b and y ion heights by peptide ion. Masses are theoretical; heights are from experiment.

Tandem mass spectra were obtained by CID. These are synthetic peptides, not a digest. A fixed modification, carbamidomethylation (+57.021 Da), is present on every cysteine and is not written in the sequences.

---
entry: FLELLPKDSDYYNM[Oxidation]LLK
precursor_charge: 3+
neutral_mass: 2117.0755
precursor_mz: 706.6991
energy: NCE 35
MZ: [260.197, 261.160, 373.281, 390.202, 503.286, 520.316, 579.806, 616.370, 634.359, 639.290, 661.337, 742.869, 751.863, 797.423, 799.891, 808.405, 841.518, 864.948, 873.408, 929.950, 956.545, 960.486, 986.011, 986.492]
rel_int: [1.0, 11.0, 1.0, 8.0, 12.0, 2.0, 1.0, 18.0, 2.0, 2.0, 2.0, 5.0, 85.0, 3.0, 2.0, 19.0, 1.0, 35.0, 2.0, 100.0, 1.0, 2.0, 3.0, 9.0]
ann: ["y(2)", "b(2)", "y(3)", "b(3)", "b(4)", "y(4)", "b(10)++", "b(5)", "y(5)", "y(10)++", "b(11)++", "b(12)++", "y(12)++", "y(6)", "b(13)++", "y(13)++", "b(7)", "y(14)++", "b(14)++", "b(15)++", "b(8)", "y(7)", "y(16)++", "b(16)++"]

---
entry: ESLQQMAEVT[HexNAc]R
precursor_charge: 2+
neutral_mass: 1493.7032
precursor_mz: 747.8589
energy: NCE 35
MZ: [217.082, 330.166, 389.701, 458.225, 479.246, 519.250, 578.314, 583.280, 586.283, 639.822, 683.338, 707.357, 717.324, 778.394, 788.361, 909.435, 917.403, 1016.472, 1037.493, 1165.552, 1278.636, 1320.599, 1365.668]
rel_int: [2.0, 2.0, 4.0, 38.0, 50.0, 12.0, 40.0, 34.0, 25.0, 20.0, 31.0, 100.0, 75.0, 30.0, 20.0, 46.0, 47.0, 46.0, 36.0, 7.0, 4.0, 9.0, 1.0]
ann: ["b(2)", "b(3)", "y(5)++", "b(4)", "y(2)", "y(7)++", "y(3)", "y(8)++", "b(5)", "y(9)++", "y(10)++", "y(4)", "b(6)", "y(5)", "b(7)", "y(6)", "b(8)", "b(9)", "y(7)", "y(8)", "y(9)", "b(10)", "y(10)"]

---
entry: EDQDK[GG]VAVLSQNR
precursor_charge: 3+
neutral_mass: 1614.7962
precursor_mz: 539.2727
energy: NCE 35
MZ: [175.119, 252.630, 289.162, 309.172, 358.706, 373.135, 394.225, 415.188, 417.220, 443.759, 450.707, 488.162, 500.241, 504.252, 556.783, 564.828, 600.299, 617.337, 622.341, 664.328, 686.371, 716.405, 721.350, 730.300, 743.884, 787.442, 829.369, 900.406, 999.474, 1112.558]
rel_int: [2.0, 4.0, 14.0, 12.0, 7.0, 2.0, 6.0, 4.0, 31.0, 2.0, 17.0, 5.0, 31.0, 100.0, 52.0, 1.0, 19.0, 51.0, 3.0, 20.0, 4.0, 20.0, 4.0, 4.0, 2.0, 5.0, 6.0, 7.0, 7.0, 1.0]
ann: ["y(1)", "y(4)++", "y(2)", "y(5)++", "y(6)++", "b(3)", "y(7)++", "b(6)++", "y(3)", "y(8)++", "b(7)++", "b(4)", "b(8)++", "y(4)", "b(9)++", "y(9)++", "b(10)++", "y(5)", "y(10)++", "b(11)++", "y(11)++", "y(6)", "b(12)++", "b(5)", "y(12)++", "y(7)", "b(6)", "b(7)", "b(8)", "b(9)"]

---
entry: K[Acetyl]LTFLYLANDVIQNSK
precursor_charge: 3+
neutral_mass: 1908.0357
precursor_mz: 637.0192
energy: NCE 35
MZ: [234.145, 266.660, 284.197, 295.169, 344.703, 348.188, 385.245, 402.217, 404.734, 459.238, 461.276, 476.246, 494.757, 496.794, 532.313, 551.299, 553.816, 589.330, 611.329, 645.397, 660.864, 688.399, 689.372, 717.406, 762.906, 781.435, 803.426, 808.460, 813.430, 838.456, 869.972, 881.972, 917.469, 921.544, 988.506, 992.582, 1101.590, 1106.625, 1221.651, 1320.720]
rel_int: [10.0, 3.0, 8.0, 2.0, 3.0, 35.0, 5.0, 3.0, 6.0, 25.0, 54.0, 86.0, 20.0, 61.0, 14.0, 22.0, 13.0, 100.0, 33.0, 25.0, 69.0, 41.0, 11.0, 51.0, 4.0, 10.0, 27.0, 87.0, 8.0, 20.0, 1.0, 28.0, 47.0, 40.0, 17.0, 29.0, 3.0, 2.0, 20.0, 14.0]
ann: ["y(2)", "b(4)++", "b(2)", "y(5)++", "y(6)++", "y(3)", "b(3)", "y(7)++", "b(6)++", "y(8)++", "b(7)++", "y(4)", "y(9)++", "b(8)++", "b(4)", "y(10)++", "b(9)++", "y(5)", "b(10)++", "b(5)", "b(11)++", "y(6)", "y(12)++", "b(12)++", "y(13)++", "b(13)++", "y(7)", "b(6)", "y(14)++", "b(14)++", "y(15)++", "b(15)++", "y(8)", "b(7)", "y(9)", "b(8)", "y(10)", "b(9)", "b(10)", "b(11)"]

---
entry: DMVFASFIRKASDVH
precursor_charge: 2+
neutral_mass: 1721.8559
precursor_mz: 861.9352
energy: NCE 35
MZ: [255.145, 346.143, 370.172, 457.204, 463.264, 493.212, 528.241, 534.271, 536.799, 564.249, 580.315, 598.318, 615.833, 651.281, 656.336, 677.353, 689.367, 734.866, 738.902, 784.401, 798.349, 804.422, 812.437, 911.433, 925.521, 1067.534, 1072.590, 1159.622, 1195.629, 1230.659, 1266.666, 1353.698, 1377.727, 1468.725, 1567.794]
rel_int: [11.5, 13.5, 5.8, 17.3, 5.8, 7.7, 13.5, 7.7, 3.8, 11.5, 9.6, 3.8, 15.4, 7.7, 15.4, 11.5, 32.7, 32.7, 21.2, 48.1, 21.2, 82.7, 40.4, 11.5, 32.7, 28.9, 25.0, 38.5, 21.2, 19.2, 38.5, 13.5, 15.4, 100.0, 90.4]
ann: ["y(2)", "b(3)", "y(3)", "y(4)", "y(8)++", "b(4)", "y(5)", "b(9)++", "y(9)++", "b(5)", "y(10)++", "b(10)++", "y(11)++", "b(6)", "y(6)", "b(12)++", "y(12)++", "b(13)++", "y(13)++", "b(14)++", "b(7)", "y(14)++", "y(7)", "b(8)", "y(8)", "b(9)", "y(9)", "y(10)", "b(10)", "y(11)", "b(11)", "b(12)", "y(12)", "b(13)", "b(14)"]

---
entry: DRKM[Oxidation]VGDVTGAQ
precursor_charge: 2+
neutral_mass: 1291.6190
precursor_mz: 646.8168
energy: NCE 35
MZ: [272.135, 275.135, 376.183, 400.230, 459.229, 475.251, 509.753, 538.264, 547.266, 573.782, 589.303, 590.278, 703.356, 746.368, 818.383, 917.451, 1018.499, 1021.498, 1075.520, 1146.557]
rel_int: [11.5, 7.7, 19.2, 7.7, 7.7, 38.5, 11.5, 11.5, 15.4, 100.0, 65.4, 46.1, 11.5, 7.7, 65.4, 50.0, 26.9, 7.7, 15.4, 26.9]
ann: ["b(2)", "y(3)", "y(4)", "b(3)", "b(8)++", "y(5)", "b(9)++", "b(10)++", "b(4)", "b(11)++", "y(11)++", "y(6)", "b(6)", "y(8)", "b(7)", "b(8)", "b(9)", "y(10)", "b(10)", "b(11)"]

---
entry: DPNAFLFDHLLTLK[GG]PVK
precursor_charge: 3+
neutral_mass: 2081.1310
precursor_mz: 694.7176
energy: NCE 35
MZ: [213.087, 246.181, 293.190, 327.130, 343.234, 349.732, 398.167, 400.255, 456.797, 513.340, 529.241, 545.235, 581.869, 585.372, 639.382, 642.325, 658.320, 698.456, 712.917, 749.390, 769.459, 799.504, 805.388, 842.993, 870.459, 878.511, 912.588, 918.986, 920.415, 935.533, 968.520, 984.059, 1025.672, 1057.474, 1162.731, 1170.558, 1283.642, 1384.690, 1497.774]
rel_int: [3.0, 1.0, 1.0, 13.0, 29.0, 3.0, 37.0, 7.0, 8.0, 3.0, 11.0, 20.0, 15.0, 43.0, 13.0, 18.0, 17.0, 3.0, 24.0, 12.0, 84.0, 53.0, 4.0, 100.0, 10.0, 34.0, 23.0, 2.0, 3.0, 50.0, 6.0, 1.0, 5.0, 6.0, 1.0, 7.0, 7.0, 2.0, 4.0]
ann: ["b(2)", "y(2)", "y(4)++", "b(3)", "y(3)", "y(5)++", "b(4)", "y(6)++", "y(7)++", "y(8)++", "b(9)++", "b(5)", "y(9)++", "y(4)", "y(10)++", "b(11)++", "b(6)", "y(5)", "y(11)++", "b(13)++", "y(12)++", "y(6)", "b(7)", "y(13)++", "b(14)++", "y(14)++", "y(7)", "b(15)++", "b(8)", "y(15)++", "b(16)++", "y(16)++", "y(8)", "b(9)", "y(9)", "b(10)", "b(11)", "b(12)", "b(13)"]